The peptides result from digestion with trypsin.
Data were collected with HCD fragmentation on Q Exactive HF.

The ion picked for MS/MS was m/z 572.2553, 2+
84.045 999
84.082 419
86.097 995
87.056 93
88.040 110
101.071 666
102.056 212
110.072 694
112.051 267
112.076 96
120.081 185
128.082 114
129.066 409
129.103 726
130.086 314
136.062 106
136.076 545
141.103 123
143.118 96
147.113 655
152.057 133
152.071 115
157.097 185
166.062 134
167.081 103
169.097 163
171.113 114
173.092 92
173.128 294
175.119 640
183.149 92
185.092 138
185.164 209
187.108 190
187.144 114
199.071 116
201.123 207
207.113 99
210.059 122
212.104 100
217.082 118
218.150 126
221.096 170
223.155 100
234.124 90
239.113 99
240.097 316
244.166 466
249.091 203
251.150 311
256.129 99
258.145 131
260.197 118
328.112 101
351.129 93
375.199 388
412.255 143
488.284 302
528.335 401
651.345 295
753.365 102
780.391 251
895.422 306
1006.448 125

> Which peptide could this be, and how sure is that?
* M[Oxidation]TDEYIAER: 99%

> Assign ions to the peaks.
84.045: E-H2O immonium
86.097: L/I immonium
88.040: D immonium
102.056: E immonium
136.076: Y immonium
175.119: y1
185.092: b2-CH4SO
221.096: a2
249.091: b2
375.199: y3
488.284: y4
651.345: y5
780.391: y6
895.422: y7

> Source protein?
COX assembly mitochondrial protein (CELE_F01F1.2, Q19093, Caenorhabditis elegans), residues 125 to 133.